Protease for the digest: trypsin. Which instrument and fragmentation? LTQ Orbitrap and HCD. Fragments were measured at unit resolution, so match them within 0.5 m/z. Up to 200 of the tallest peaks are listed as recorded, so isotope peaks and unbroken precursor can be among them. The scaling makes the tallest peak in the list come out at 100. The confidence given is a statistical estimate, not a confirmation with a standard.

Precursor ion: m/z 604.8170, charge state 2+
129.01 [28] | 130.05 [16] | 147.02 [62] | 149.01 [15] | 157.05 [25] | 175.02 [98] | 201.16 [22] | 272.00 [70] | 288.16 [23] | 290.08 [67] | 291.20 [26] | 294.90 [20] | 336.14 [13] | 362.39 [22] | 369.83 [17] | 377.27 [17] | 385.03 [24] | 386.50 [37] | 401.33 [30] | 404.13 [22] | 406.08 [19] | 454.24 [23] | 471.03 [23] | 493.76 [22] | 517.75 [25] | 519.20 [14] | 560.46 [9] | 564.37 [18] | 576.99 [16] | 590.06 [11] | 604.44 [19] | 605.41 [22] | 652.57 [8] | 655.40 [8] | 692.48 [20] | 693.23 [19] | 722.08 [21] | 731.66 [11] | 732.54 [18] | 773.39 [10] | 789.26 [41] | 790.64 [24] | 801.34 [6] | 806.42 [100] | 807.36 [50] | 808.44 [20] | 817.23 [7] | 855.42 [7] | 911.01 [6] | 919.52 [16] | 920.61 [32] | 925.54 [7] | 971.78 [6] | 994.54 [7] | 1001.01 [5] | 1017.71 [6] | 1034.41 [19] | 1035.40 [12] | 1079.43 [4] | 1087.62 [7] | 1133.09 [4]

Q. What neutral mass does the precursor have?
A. 1207.619 Da, which is the difference m/z − 1.00728 multiplied by 2.

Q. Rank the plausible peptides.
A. SSDINQYIIR
Match probability: 0.99
Alternative assignments: none

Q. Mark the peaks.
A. y2 at 288.16 | y3 at 401.33 | y4 at 564.37 | y5 at 692.48 | y6 at 806.42 | y7 at 919.52 | y8++ at 517.75 | b3 at 290.08 | b3-H2O at 272.00 | a2 at 147.02 | b2-H2O or y1-H2O at 157.05 | b2 or y1 at 175.02 | b9 or y8 at 1034.41 | y6 iso1 at 807.36

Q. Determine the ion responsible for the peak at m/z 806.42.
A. At m/z 806.42: y6, corresponding to the last 6 residues (NQYIIR), charge 1+.

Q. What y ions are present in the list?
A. y2, y3, y4, y5, y6, y7 and y8.

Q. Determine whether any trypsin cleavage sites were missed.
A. Zero missed sites.

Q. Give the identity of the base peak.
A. m/z 806.42 is y6: the last 6 residues (NQYIIR), charge 1+.